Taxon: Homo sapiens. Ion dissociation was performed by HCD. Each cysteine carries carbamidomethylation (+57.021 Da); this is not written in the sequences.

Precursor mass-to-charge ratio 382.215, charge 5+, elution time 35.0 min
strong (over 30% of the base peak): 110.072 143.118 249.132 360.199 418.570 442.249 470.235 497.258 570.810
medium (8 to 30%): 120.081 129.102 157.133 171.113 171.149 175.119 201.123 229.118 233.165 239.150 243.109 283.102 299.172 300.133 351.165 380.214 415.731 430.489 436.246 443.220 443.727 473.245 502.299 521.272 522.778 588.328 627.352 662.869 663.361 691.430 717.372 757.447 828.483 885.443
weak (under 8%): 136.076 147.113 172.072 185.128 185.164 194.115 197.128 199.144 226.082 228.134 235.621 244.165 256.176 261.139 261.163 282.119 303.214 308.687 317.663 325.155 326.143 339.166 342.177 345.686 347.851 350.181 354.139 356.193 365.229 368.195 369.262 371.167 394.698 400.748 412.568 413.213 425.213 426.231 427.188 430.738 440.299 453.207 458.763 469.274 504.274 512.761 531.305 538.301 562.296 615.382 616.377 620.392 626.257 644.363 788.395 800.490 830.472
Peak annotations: 175.119 = y_1 +R | 360.199 = y_3 +GQ | 497.258 = y_4 +H | 249.132 = y_4++ | 317.663 = y_5++ +H | 788.395 = y_7 +PG | 394.698 = y_7++ | 885.443 = y_8 +P | 443.220 = y_8++ | 521.272 = y_9++ +R | 347.851 = y_9+++ | 570.810 = y_10++ +V | 627.352 = y_11++ +L | 418.570 = y_11+++ | 662.869 = y_12++ +A | 442.249 = y_12+++ | 171.113 = b_2 +AV | 299.172 = b_3 +Q | 413.213 = b_4 +N | 470.235 = b_5 +G | 512.761 = y_9-NH3++ | 562.296 = y_10-NH3++ | 453.207 = b_5-NH3 | 143.118 = a_2 | 157.133 = internal-LA-CO | 172.072 = internal-NG | 185.128 = internal-LA | 228.134 = internal-VQ | 243.109 = internal-QN | 256.176 = internal-VR | 300.133 = internal-QNG | 342.177 = internal-VQN | 356.193 = internal-NGLA | 369.262 = internal-LVR | 440.299 = internal-ALVR | 110.072 = imm H
Candidate: AVQNGLALVRPPGHHGQR
Assignment confidence: 0.99
PTMs: none; Backbone bonds with an ion: 14 of 17; From protein: Polyamine deacetylase HDAC10 (HDAC10, Q969S8); Measured neutral mass: 1906.039 Da; Stretches of unproven order: A1-V2, P12-G13, G16-Q17